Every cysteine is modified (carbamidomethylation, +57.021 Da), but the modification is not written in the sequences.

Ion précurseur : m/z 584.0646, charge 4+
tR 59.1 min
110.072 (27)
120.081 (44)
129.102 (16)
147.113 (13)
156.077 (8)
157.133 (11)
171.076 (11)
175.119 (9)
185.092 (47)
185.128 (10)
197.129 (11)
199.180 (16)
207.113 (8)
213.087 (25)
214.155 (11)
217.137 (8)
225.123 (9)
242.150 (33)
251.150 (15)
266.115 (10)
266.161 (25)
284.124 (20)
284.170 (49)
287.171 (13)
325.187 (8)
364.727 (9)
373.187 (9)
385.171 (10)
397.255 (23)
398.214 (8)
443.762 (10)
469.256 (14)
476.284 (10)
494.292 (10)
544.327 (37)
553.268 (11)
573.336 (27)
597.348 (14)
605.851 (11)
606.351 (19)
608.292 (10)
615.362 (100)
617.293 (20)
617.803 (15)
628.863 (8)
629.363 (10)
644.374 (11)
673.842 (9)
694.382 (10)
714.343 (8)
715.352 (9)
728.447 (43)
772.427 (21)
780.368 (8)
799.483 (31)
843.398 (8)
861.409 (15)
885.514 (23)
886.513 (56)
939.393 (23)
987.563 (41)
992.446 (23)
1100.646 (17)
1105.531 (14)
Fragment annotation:
y1: 147.11
y2: 284.17
y3: 397.26
y4: 544.33
y5: 615.36
y6: 728.45
y6 2+: 364.73
y7: 799.48
y8: 886.51
y8 2+: 443.76
y9: 987.56
y10: 1100.65
b2: 213.09
b3: 284.12
b4: 385.17
b7: 714.34
b8: 861.41
b9: 992.45
b10: 1105.53
b10 2+: 553.27
b11 2+: 617.29
b12 2+: 673.84
y1-H2O: 129.10
y2-H2O: 266.16
y11-H2O 2+: 605.85
b3-H2O: 266.12
b8-H2O: 843.40
b11-H2O 2+: 608.29
b13-H2O 2+: 715.35
a2: 185.09
int AI-CO: 157.13
int AI: 185.13
int LQ-CO: 214.16
int LQ: 242.15
int LH: 251.15
int MLQ: 373.19
int AFLH: 469.26
imm(H): 110.07
imm(F): 120.08
Sequence: DPATNKSFMLQLTSAIAFLHK
Probability correct: 98%
Alternatives: none found
Formula: C106H169N27O30S
Calculated monoisotopic mass: 2332.2249 Da
Mass error: +1.9 ppm
Explained intensity: 74%
Bonds covered: 17 of 20
Protein: Serine/threonine-protein kinase 35 (STK35, Q8TDR2)
Residues: 333-353
Measured neutral mass: 2332.229 Da
Order taken from the database: D1-P2, N5-S7

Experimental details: Organism of origin: Homo sapiens. Dissociation method: HCD.